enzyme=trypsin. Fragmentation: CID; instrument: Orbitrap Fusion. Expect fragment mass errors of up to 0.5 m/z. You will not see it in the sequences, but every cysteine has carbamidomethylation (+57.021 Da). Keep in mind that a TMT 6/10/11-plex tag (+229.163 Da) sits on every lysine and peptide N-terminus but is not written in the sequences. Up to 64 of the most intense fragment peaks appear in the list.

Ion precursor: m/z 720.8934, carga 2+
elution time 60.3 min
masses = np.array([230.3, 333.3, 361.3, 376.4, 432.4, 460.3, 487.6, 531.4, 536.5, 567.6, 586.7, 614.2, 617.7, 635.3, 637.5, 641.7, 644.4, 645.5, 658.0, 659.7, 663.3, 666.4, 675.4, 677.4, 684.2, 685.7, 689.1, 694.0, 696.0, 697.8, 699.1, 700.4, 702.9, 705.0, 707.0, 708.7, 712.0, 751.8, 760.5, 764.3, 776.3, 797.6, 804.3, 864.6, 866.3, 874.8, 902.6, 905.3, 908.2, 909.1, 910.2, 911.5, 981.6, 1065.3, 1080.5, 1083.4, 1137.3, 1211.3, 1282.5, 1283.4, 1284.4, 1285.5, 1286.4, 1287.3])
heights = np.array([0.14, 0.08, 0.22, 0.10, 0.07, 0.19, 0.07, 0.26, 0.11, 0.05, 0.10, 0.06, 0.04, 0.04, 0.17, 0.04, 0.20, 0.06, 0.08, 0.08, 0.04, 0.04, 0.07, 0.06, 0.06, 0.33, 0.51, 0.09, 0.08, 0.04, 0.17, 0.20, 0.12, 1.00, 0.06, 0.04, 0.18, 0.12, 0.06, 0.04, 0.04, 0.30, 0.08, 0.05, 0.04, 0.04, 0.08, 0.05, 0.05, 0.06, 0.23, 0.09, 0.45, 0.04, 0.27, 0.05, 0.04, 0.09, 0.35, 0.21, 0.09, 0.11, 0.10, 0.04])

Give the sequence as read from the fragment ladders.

The precursor at m/z 720.8934, charge 2+, has a neutral mass of 1439.772 Da.

y series from the C-terminal end, starting value H2O + H+ (19.018):
y1 376.4: +357.4 = K(+229.16)
y2 536.5: +160.1 = C(+57.02)
y3 637.5: +101.0 = T
y4 797.6: +160.1 = C(+57.02)
y6 981.6: +184.0 = possibly A + L/I, or P + S (order not shown)
y7 1080.5: +98.9 = V
How far from the last y ion to MH+? 360.3 = M with the terminal +229.16

b fragments, read from the N-terminus, starting with one proton (1.007):
b1 361.3: +360.3 = M with the terminal +229.16
b2 460.3: +99.0 = V
b3 531.4: +71.1 = A
b4 644.4: +113.0 = L/I

Peptide: MVALCTCK | calculated mass: 1439.770 Da. The ladders do not distinguish L from I.

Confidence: 99%
What each peak is:
| m/z | ion |
|---|---|
| 376.4 | y1+ |
| 536.5 | y2+ |
| 637.5 | y3+ |
| 797.6 | y4+ |
| 981.6 | y6+ |
| 1080.5 | y7+ |
| 361.3 | b1+ |
| 460.3 | b2+ |
| 531.4 | b3+ |
| 644.4 | b4+ |
| 333.3 | a1+ |
| 432.4 | a2+ |
| 712.0 | p-H2O++ |
| 645.5 | b4+ isotope |